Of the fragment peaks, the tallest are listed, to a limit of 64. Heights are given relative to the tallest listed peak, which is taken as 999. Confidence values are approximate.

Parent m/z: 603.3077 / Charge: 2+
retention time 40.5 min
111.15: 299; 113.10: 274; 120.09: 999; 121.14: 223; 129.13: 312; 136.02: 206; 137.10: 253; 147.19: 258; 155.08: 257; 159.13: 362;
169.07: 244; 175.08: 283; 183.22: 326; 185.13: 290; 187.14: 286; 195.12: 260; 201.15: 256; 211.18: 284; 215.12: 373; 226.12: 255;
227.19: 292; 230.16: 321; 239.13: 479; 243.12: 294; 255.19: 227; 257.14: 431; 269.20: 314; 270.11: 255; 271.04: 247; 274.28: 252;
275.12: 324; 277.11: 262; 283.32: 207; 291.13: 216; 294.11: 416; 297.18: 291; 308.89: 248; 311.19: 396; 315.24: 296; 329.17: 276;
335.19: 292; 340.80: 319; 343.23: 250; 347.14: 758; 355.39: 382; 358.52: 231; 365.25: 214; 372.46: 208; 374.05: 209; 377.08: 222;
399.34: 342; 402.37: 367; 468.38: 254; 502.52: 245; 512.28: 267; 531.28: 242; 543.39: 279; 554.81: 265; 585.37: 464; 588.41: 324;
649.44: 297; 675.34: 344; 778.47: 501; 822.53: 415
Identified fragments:
  147.19 y1 +K
  294.11 y2 +M[Oxidation]
  649.44 y5 +ELI
  778.47 y6 +E
  315.24 b3 +ENA
  129.13 y1-H2O
  277.11 y2-NH3
  226.12 b2-H2O
  227.19 b2-NH3
  297.18 b3-H2O
Plausible peptides:
- ENALEELIM[Oxidation]K (prob. 90%)
PTMs: oxidation on M9
Molecular formula: C51H88N12O19S
Error: -0.1 ppm
Backbone bonds with an ion: 5 of 9
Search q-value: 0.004
Protein: Translation initiation factor IF-2 (infB, P57458)
Residues: 344-353
Residues the ladder does not order: E1-A3, E6-I8

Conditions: The sample derives from Buchnera aphidicola str. APS (Acyrthosiphon pisum). Experimental condition: strain: APS (symbiont of Acyrthosiphon pisum); material: Buchnera cells isolated from pea aphids; host: Acyrthosiphon pisum line LSR1, 4th instar. Proteins were cut into peptides with trypsin. The experiment used Orbitrap Fusion as its mass spectrometer. Low-resolution MS/MS; allow 0.5 m/z on fragment masses.